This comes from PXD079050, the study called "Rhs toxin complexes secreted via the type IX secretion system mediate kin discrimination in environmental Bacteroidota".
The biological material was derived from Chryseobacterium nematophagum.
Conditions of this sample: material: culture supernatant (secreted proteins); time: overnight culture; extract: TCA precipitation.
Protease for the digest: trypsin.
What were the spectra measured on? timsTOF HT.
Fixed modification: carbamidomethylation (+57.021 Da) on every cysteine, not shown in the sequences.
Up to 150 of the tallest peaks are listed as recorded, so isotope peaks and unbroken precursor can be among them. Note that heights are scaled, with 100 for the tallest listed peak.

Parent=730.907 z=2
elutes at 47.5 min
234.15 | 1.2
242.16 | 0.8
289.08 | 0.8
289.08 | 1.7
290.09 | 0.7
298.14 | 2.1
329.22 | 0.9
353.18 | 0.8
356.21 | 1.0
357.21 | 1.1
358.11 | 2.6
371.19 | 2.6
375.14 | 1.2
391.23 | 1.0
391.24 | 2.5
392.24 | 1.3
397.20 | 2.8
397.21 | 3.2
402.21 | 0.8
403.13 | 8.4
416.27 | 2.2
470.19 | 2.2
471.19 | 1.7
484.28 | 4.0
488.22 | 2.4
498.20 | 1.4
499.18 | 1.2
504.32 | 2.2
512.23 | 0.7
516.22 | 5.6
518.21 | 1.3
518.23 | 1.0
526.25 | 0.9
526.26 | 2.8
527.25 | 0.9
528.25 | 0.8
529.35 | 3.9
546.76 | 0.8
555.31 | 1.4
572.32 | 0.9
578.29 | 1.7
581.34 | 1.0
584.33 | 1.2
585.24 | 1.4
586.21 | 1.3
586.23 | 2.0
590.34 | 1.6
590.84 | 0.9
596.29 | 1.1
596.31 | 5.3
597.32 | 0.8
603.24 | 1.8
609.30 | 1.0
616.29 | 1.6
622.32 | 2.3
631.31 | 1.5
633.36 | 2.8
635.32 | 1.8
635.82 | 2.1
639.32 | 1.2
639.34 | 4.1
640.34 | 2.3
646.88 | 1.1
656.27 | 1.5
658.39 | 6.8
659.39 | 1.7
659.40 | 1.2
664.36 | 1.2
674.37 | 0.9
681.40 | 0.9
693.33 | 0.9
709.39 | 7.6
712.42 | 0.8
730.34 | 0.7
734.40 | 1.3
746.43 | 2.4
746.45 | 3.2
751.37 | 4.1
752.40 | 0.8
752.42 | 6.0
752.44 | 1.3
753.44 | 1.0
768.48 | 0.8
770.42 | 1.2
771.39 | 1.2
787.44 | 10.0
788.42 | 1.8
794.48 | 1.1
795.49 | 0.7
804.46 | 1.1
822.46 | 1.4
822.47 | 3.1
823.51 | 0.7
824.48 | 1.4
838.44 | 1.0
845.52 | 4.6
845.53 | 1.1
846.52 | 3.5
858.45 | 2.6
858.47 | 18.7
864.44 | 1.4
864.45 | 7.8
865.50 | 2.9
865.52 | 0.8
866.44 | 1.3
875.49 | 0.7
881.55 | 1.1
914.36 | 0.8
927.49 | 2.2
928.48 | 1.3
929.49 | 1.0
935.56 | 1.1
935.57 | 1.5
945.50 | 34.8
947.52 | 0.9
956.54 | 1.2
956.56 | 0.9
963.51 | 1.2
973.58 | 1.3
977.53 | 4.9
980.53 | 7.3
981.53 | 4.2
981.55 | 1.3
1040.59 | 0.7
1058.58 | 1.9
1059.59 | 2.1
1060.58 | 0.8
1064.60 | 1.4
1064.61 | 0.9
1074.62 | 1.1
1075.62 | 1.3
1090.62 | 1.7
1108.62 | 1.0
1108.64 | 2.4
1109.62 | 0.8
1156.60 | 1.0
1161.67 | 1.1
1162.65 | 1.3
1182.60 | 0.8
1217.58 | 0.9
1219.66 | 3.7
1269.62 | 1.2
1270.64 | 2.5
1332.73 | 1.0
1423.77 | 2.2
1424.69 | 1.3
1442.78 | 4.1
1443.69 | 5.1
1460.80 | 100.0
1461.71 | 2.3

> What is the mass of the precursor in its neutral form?
Neutral mass = 2 × (m/z − 1.00728) = 1459.799 Da.

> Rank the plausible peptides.
1) [-17.0265]-QGIAKDIILEYSK: near certain, 99%

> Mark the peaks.
- 234.15: y2+
- 397.21: y3+
- 526.26: y4+
- 639.34: y5+
- 752.42: y6+
- 865.50: y7+
- 980.53: y8+
- 1108.64: y9+
- 590.34: y10++
- 646.88: y11++
- 353.18: b4+
- 596.31: b6+
- 709.39: b7+
- 822.47: b8+
- 935.56: b9+
- 1064.60: b10+
- 734.40: y6-H2O+
- 963.51: y8-NH3+
- 1090.62: y9-H2O+
- 1161.67: y10-H2O+
- 1162.65: y10-NH3+
- 578.29: b6-H2O+
- 804.46: b8-H2O+
- 794.48: a8+
- 1460.80: parent+
- 640.34: y5+ iso1
- 795.49: a8+ iso1
- 981.53: y8+ iso1

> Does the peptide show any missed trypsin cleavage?
Missed cleavages: 1; C-terminal to K5.